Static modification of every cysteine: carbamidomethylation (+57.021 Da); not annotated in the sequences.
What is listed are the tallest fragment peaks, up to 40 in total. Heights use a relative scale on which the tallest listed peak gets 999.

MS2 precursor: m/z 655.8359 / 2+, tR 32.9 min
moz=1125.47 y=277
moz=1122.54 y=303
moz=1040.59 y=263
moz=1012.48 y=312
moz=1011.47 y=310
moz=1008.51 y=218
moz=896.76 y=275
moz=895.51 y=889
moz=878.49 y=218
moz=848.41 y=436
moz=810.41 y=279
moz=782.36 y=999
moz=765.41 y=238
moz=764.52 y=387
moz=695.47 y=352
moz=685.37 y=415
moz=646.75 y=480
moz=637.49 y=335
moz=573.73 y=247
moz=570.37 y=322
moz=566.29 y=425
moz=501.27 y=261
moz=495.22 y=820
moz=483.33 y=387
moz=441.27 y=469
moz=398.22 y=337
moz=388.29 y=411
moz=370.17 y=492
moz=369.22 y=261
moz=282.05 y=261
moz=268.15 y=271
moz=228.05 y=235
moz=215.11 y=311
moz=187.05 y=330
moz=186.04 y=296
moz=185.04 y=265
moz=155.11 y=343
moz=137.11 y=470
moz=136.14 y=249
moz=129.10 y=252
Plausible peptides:
- TSGGLLSEAPNEK(+8) (prob. 0.99)
Formula: C48[13C]6H91N13[15N]2O22; Monoisotopic mass: 1309.6605 Da; Precursor error: -2.5 ppm; Matched intensity: 43%; Cleavages seen: 9 of 12; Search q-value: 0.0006; Neutral mass: 1309.657 Da; Stretches of unproven order: T1-S2, N11-E12
Annotated peaks: 137.11 (y(1)-H2O), 155.11 (y(1)), 228.05 (b(3)-H2O), 398.22 (y(3)), 495.22 (y(4)), 501.27 (a(6)), 566.29 (y(5)), 646.75 (prec-H2O++), 695.47 (y(6)), 782.36 (y(7)), 878.49 (y(8)-NH3), 895.51 (y(8)), 1008.51 (y(9)), 1122.54 (y(11))

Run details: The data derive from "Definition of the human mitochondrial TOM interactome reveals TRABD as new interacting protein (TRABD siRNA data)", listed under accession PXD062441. Derived from Homo sapiens. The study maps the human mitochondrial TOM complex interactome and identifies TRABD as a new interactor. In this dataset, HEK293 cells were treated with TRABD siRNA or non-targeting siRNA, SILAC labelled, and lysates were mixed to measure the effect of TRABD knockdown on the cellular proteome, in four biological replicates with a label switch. Experimental condition: strain: HEK293 Flp-In T-REx; material: whole cell lysate; medium: SILAC DMEM high glucose with 10% dialyzed FBS; time: 72 h after siRNA transfection; silac mix: TRABD siRNA versus non-targeting siRNA. Protein digestion was performed with trypsin. Which instrument and fragmentation? Orbitrap Ascend and HCD. Fragment m/z values are accurate only to about 0.5.